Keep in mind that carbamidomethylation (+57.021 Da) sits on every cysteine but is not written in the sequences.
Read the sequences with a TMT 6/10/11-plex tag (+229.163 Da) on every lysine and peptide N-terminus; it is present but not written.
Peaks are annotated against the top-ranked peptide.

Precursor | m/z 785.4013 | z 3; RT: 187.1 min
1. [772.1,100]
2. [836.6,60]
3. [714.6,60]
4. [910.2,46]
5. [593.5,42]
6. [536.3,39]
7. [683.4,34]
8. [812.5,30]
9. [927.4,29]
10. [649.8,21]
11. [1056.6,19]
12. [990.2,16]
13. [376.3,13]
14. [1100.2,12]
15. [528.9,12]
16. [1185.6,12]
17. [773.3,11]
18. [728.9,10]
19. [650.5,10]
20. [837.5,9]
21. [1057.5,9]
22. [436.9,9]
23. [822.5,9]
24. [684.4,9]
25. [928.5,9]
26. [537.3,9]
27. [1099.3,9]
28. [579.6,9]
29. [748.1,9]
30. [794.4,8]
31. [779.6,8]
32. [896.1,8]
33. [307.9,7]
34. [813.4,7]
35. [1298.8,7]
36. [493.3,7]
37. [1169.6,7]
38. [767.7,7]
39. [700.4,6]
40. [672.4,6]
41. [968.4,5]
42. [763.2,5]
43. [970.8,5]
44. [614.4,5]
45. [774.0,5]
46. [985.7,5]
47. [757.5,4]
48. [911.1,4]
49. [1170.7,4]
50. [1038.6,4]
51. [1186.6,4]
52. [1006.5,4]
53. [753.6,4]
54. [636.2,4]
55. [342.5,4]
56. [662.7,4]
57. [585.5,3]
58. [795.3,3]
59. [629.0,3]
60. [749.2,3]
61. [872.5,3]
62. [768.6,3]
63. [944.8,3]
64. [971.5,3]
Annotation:
b3++ 307.9
y1 376.3
b5++ 436.9
b6++ 493.3
b7++ or y6++ 528.9
y2 536.3
y2 M+1 537.3
y7++ 585.5
b8++ 593.5
b3 614.4
y8++ or b9++ 649.8
y3 683.4
y3 M+1 684.4
b10++ 714.6
b11++ 772.1
y4-H2O 794.4
y4-H2O M+1 795.3
y4 812.5
y4 M+1 813.4
b12++ 836.6
b5 872.5
b13++ 910.2
y5 927.4
b6-NH3 968.4
b6 985.7
b14++ 990.2
y14++ 1006.5
b7 or y6 1056.6
y7 1169.6
y7 M+1 1170.7
b8 1185.6
b8 M+1 1186.6
b9 1298.8
Proposed sequence: LRDEELAELEDEFCK - very high, 99%
PTMs: only the fixed ones
Calculated monoisotopic mass: 2353.1877 Da
Error: -2.4 ppm
Explained intensity: 77%
Bond coverage: 11 of 14
Protein: Tumor necrosis factor receptor type 1-associated DEATH domain protein (Tradd, A0ABK0LCX6)
Protein positions: 147-161
Precursor neutral mass: 2353.182 Da
Stretches of unproven order: R2-D3, A7-E8

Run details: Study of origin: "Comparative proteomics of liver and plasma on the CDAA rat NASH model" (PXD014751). Sample species: Rattus norvegicus. Enzymatic digestion was performed using trypsin. Instrument: Orbitrap Fusion Lumos (fragmentation by CID). Fragment masses are of low resolution, good to about 0.5 m/z.